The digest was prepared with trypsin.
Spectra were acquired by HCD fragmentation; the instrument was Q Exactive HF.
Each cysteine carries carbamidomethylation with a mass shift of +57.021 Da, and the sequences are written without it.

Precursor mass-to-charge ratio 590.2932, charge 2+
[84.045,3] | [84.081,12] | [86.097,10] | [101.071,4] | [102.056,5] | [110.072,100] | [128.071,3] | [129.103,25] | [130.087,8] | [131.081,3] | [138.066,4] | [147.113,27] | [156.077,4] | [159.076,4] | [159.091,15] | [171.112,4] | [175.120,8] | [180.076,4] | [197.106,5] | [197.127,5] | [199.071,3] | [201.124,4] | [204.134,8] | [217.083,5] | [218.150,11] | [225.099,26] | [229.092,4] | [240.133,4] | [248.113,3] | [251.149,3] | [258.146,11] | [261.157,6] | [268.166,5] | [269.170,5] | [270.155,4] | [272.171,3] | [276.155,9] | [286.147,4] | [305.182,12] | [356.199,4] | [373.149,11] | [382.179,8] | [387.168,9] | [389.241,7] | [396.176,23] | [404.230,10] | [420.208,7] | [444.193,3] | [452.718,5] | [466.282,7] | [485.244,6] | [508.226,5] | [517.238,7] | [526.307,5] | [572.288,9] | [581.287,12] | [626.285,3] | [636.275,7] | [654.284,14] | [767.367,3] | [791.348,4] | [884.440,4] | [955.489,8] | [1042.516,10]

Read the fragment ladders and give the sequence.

The neutral mass calculated from the precursor m/z 590.2932 and charge 2+ is 1178.572 Da.

Reading the y ions from the C-terminus, with water plus a proton (19.018) as the start:
y1 147.113: +128.095 = K
y2 276.155: +129.042 = E
y3 389.241: +113.086 = L/I
y? 884.440: +495.199 = an unresolved gap
y? 955.489: +71.049 = A
y? 1042.516: +87.027 = S
Subtracting the last y ion from MH+: 137.06 = H

Stepping through the b ions from the N-terminus, beginning from a proton (1.007):
b2 225.099: +224.092 = perhaps H + S (order unknown)
b? 654.284: +429.185 = an unresolved gap
b? 791.348: +137.064 = H
Gap between the last b ion and the whole peptide (MH+, less water): 370.22 = an unresolved gap

Across the two ladders, b 654.284 to the complement of y 884.440: 358.14 = an unresolved gap

What the steps support is HSA[gap 358.14]HLEK; they leave the rest open. Each L may be isoleucine.

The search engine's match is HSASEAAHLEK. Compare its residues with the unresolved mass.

The gap of 358.14 is SEAA, calculated 358.149.
Its calculated mass is 1178.568 Da, and the precursor gives 1178.572.

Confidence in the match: high
Fragment annotation:
84.045: E-H2O immonium
84.081: K-NH3 immonium
86.097: L/I immonium
102.056: E immonium
110.072: H immonium
129.103: y1-H2O
130.087: y1-NH3
131.081: int. SA-CO
147.113: y1
159.076: int. SA
197.106: a2
199.071: int. SE-H2O
217.083: int. SE
225.099: b2
251.149: int. HL
258.146: y2-H2O
276.155: y2
387.168: b8-H2O++
389.241: y3
396.176: b8++
452.718: b9++
517.238: b10++
581.287: parent-H2O++
626.285: a7
636.275: b7-H2O
654.284: b7
791.348: b8
884.440: y8
955.489: y9
1042.516: y10